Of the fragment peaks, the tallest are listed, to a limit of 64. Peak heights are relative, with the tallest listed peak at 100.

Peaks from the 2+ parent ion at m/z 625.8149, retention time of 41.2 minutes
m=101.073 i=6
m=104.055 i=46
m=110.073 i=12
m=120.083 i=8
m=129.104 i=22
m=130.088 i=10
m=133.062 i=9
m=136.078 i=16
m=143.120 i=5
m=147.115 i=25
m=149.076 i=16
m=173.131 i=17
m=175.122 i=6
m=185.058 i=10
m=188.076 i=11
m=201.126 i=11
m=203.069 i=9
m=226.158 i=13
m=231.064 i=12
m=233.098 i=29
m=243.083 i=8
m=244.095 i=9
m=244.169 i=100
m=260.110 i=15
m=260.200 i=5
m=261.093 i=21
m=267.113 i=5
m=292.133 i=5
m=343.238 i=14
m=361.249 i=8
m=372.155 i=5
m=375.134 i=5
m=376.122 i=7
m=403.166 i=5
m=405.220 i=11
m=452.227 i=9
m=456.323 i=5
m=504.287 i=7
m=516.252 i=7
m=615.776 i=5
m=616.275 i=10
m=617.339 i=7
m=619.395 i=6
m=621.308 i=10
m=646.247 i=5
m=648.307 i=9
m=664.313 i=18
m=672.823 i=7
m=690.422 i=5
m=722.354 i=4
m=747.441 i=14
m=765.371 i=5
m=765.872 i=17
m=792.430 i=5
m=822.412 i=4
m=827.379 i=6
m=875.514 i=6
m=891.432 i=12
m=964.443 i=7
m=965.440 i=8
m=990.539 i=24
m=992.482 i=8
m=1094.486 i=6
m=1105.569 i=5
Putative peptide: MQ(+0.98)DQGAYLVPK (high) or MQDQGAYLVPK selected as M+1 (very low)
Modifications: deamidation on Q2; Molecular formula: C55H87N13O18S; Calculated mass: 1249.6013 Da; Precursor error: +11.2 ppm; Matched intensity: 52%; Backbone bonds with an ion: 8 of 10; Source protein: Aldehyde-alcohol dehydrogenase (adhE, A0AB35G039); Location: 287-297; Neutral mass: 1249.615 Da; Order not shown by the fragments: M1-Q2, Q4-G5
Interpreted peaks for the leading candidate: 101.073 is Imm-Q, 104.055 is Imm-M, 129.104 is y(1)-H2O+, 130.088 is y(1)-NH3+, 136.078 is Imm-Y, 147.115 is y(1)+, 226.158 is y(2)-H2O+, 233.098 is a(2)+, 243.083 is b(2)-H2O+, 244.095 is int(DQ), 244.169 is y(2)+, 261.093 is b(2)+, 292.133 is int(GAY), 343.238 is y(3)+, 372.155 is int(DQGA), 376.122 is b(3)+, 405.220 is int(GAYL), 456.323 is y(4)+, 619.395 is y(5)+, 690.422 is y(6)+, 875.514 is y(8)+, 990.539 is y(9)+

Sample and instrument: Sample conditions: material: bacterial cells; medium: meat simulation medium; time: exponential growth phase. The proteins were cleaved with trypsin. For these measurements the instrument was Q Exactive HF-X and fragmentation was done by HCD.